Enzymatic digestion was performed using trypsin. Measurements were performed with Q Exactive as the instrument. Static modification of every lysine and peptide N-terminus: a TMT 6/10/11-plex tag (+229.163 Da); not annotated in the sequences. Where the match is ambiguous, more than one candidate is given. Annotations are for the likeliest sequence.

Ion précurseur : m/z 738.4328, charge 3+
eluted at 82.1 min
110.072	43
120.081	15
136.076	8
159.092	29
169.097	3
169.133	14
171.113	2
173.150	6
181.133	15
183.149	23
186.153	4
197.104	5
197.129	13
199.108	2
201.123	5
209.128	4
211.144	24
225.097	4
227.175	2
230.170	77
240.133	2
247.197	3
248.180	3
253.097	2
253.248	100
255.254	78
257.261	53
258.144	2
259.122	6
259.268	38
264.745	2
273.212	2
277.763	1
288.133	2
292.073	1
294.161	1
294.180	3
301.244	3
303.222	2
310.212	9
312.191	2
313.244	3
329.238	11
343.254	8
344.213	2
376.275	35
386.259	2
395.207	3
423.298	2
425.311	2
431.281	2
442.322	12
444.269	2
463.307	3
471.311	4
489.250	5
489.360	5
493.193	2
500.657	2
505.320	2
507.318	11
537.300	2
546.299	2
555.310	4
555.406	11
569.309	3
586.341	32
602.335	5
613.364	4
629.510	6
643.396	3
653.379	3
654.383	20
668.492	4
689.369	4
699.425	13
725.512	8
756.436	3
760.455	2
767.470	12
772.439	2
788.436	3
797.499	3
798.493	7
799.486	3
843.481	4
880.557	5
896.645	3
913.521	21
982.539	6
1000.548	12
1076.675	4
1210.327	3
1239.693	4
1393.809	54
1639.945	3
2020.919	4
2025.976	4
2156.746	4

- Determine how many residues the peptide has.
  Number of residues: 15.

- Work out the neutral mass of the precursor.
  It comes to 2212.277 Da, via (m/z − 1.00728) × 3.

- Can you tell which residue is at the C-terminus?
  Lysine (K)

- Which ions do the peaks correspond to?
  110.072 immonium H; 120.081 immonium F; 230.170 cleaved tag; 310.212 PVL internal; 343.254 b1+; 376.275 y1+; 423.298 PVLL internal; 471.311 b2+; 507.318 y2+; 569.309 b8++; 586.341 b3+; 654.383 y3+; 699.425 b4+; 767.470 y4+; 798.493 b5+; 880.557 y5+; 913.521 b6+; 982.539 b7-H2O+; 1000.548 b7+; 1076.675 y7+

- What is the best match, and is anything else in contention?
  LQDLVDSHPVLLFMK (0.99)

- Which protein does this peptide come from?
  Monothiol glutaredoxin-S17 (KIW84_072936, A0A9D4VMA8, Pisum sativum), residues 160 to 174.